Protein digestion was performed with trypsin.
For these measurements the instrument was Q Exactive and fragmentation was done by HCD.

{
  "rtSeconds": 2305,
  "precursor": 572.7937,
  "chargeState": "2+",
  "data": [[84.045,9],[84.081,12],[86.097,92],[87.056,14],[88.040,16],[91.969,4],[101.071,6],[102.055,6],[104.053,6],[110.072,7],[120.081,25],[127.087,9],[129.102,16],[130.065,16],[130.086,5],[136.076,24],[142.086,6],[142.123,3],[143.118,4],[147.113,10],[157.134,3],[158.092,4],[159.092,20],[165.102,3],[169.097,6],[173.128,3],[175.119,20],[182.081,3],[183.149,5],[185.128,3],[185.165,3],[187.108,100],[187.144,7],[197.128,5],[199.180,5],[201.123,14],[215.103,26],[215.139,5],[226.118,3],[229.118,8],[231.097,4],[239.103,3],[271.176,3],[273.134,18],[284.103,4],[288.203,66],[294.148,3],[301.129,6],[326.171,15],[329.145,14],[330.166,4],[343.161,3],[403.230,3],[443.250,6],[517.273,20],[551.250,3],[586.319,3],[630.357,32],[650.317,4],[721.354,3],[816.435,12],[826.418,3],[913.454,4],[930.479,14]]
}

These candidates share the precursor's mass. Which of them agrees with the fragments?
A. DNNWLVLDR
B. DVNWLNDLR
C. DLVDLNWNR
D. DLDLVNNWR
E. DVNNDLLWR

Option B, DVNWLNDLR. Matched b and y fragment ions: 2 for A, 9 for B, 2 for C, 2 for D and 5 for E.

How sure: 0.99
Fragment ions: imm L/I (86.097), imm N (87.056), a1+ (88.040), y1-NH3+ (158.092), imm W (159.092), y1+ (175.119), a2+ (187.108), internal DL-CO (201.123), b2+ (215.103), internal DL (229.118), y2-NH3+ (271.176), internal NW-CO (273.134), y2+ (288.203), internal NW (301.129), b3+ (329.145), internal LND (343.161), y3+ (403.230), y4+ (517.273), y5+ (630.357), y6+ (816.435), y7-NH3+ (913.454), y7+ (930.479)